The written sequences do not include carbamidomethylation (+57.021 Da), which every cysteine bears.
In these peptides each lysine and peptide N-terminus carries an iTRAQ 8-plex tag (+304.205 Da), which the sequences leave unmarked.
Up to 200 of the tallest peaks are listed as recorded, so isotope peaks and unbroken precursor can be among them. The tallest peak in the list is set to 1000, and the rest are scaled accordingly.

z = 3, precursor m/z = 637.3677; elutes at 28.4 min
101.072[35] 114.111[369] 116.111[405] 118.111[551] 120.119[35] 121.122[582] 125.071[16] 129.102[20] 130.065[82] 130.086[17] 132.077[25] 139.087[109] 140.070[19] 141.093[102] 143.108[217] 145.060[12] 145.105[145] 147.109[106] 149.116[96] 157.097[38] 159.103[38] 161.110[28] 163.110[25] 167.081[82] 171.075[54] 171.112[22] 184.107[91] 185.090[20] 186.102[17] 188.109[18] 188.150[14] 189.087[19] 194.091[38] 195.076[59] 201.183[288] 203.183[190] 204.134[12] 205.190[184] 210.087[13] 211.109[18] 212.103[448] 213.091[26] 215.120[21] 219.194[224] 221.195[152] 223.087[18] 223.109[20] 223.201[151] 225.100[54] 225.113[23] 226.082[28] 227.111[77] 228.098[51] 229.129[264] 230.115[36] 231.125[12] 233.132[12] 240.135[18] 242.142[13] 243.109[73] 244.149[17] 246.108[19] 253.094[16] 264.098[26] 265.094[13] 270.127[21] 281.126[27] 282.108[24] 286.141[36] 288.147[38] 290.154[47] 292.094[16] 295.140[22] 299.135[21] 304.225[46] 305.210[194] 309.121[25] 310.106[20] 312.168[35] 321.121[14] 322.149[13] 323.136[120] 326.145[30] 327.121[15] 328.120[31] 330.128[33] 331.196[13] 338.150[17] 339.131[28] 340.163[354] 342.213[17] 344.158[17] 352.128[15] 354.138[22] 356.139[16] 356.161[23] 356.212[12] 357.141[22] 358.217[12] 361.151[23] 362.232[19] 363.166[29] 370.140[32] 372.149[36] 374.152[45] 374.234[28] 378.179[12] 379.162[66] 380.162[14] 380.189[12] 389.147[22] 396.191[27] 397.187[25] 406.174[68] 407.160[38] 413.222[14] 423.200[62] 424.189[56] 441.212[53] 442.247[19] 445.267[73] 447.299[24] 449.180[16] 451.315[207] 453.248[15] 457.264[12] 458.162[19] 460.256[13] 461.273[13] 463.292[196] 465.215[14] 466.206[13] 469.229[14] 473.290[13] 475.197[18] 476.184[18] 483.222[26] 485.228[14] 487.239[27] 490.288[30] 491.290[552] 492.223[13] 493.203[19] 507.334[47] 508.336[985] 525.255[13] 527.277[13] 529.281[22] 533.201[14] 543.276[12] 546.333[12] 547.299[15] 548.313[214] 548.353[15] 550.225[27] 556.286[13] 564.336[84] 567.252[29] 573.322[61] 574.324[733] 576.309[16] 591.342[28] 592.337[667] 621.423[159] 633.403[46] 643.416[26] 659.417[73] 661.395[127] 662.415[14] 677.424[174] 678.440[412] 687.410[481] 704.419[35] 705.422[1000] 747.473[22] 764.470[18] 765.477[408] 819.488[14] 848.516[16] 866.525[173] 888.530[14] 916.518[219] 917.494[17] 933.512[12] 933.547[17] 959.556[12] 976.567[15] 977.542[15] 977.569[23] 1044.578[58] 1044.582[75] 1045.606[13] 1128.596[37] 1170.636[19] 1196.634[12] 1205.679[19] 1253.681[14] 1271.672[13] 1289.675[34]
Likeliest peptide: WTLPNQTSGLGK (confidence 0.99)
Modifications: only the fixed ones
Calculated mass: 1909.0883 Da
Error: -3.7 ppm
Bond coverage: 10 of 11
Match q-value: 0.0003
Taxon: Felis catus
Ions assigned: imm Q at 101.072 | tag reporter at 114.111 | tag reporter at 116.111 | tag reporter at 118.111 | tag reporter at 120.119 | tag reporter at 121.122 | internal SG at 145.060 | internal TS-H2O at 171.075 | internal GL at 171.112 | internal PN-CO at 184.107 | internal TS at 189.087 | internal PN at 212.103 | internal TSG-H2O at 228.098 | internal QT at 230.115 | internal NQ at 243.109 | internal TSG at 246.108 | cleaved tag at 305.210 | internal NQT-H2O at 326.145 | internal PNQ at 340.163 | internal NQT at 344.158 | y5-H2O(2+) at 374.234 | y1 at 451.315 | a1 at 463.292 | b1 at 491.290 | y2 at 508.336 | a2 at 564.336 | b2-H2O at 574.324 | b2 at 592.337 | y3 at 621.423 | a3 at 677.424 | y4 at 678.440 | b3-H2O at 687.410 | b3 at 705.422 | y5-H2O at 747.473 | y5 at 765.477 | y6-H2O at 848.516 | y6 at 866.525 | b5 at 916.518 | y7-H2O at 976.567 | y7-NH3 at 977.569 | b6 at 1044.578 | b7-NH3 at 1128.596 | y9 at 1205.679 | b9-H2O at 1271.672 | b9 at 1289.675

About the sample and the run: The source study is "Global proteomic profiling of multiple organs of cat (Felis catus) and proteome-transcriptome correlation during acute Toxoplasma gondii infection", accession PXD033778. The sample comes from Felis catus. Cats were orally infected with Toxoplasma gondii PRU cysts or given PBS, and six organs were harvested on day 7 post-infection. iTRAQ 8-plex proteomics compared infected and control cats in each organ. Sample conditions: time: 7 days post-infection. The proteins had been digested by trypsin. The instrument in this experiment was TripleTOF 5600.